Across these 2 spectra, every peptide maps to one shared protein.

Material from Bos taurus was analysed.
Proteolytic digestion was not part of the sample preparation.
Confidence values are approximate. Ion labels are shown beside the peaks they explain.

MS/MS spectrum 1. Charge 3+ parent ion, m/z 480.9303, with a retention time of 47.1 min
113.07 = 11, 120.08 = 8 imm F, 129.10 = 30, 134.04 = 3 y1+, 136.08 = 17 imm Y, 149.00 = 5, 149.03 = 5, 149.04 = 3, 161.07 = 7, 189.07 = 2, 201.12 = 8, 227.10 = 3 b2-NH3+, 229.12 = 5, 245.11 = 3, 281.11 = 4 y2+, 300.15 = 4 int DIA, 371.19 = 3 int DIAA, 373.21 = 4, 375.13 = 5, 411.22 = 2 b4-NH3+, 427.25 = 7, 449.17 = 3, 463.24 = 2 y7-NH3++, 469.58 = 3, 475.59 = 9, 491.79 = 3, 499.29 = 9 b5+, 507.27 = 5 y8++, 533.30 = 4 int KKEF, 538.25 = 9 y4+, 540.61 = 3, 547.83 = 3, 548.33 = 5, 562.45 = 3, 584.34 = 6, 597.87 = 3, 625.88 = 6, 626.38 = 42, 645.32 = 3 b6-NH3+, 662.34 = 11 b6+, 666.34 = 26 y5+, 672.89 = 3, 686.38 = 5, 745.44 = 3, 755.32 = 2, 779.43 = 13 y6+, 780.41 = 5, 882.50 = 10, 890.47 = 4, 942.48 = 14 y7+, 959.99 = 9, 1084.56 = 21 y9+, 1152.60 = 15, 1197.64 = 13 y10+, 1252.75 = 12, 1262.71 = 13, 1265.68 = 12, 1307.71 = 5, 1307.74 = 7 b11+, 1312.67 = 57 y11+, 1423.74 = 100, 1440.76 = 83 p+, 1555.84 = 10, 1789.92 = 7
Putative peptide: KDIAAYIKKEFD (high)

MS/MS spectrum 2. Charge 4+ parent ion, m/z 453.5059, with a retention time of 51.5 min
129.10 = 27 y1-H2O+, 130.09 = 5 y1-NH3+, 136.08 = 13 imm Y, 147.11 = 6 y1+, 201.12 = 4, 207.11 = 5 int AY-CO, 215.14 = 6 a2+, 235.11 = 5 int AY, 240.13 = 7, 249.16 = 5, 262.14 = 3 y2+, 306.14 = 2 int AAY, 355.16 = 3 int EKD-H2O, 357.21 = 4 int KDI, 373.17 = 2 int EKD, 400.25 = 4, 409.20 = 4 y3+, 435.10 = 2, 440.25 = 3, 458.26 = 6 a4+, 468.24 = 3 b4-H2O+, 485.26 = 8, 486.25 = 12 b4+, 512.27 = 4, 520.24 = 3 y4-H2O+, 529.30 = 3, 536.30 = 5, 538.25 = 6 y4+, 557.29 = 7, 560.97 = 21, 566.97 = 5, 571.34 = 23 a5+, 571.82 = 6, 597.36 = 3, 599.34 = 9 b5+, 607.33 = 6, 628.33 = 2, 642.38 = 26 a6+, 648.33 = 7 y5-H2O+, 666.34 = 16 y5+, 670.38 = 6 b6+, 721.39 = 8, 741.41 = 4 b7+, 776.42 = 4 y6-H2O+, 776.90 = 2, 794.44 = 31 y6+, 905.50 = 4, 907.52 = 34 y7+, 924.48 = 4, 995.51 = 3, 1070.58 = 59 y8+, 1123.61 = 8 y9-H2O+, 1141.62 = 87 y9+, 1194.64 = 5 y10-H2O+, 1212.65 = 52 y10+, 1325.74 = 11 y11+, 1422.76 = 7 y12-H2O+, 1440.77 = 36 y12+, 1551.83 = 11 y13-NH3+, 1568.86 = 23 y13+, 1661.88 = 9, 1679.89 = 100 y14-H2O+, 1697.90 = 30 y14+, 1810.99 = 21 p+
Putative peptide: IEKDIAAYIKKEFDK (high)

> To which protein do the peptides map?
Dynein light chain 2, cytoplasmic (DYNLL2, Q3MHR3).

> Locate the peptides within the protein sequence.
IEKDIAAYIKKEFDK (34-48), KDIAAYIKKEFD (36-47).

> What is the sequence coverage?
15 out of 89 residues (17%).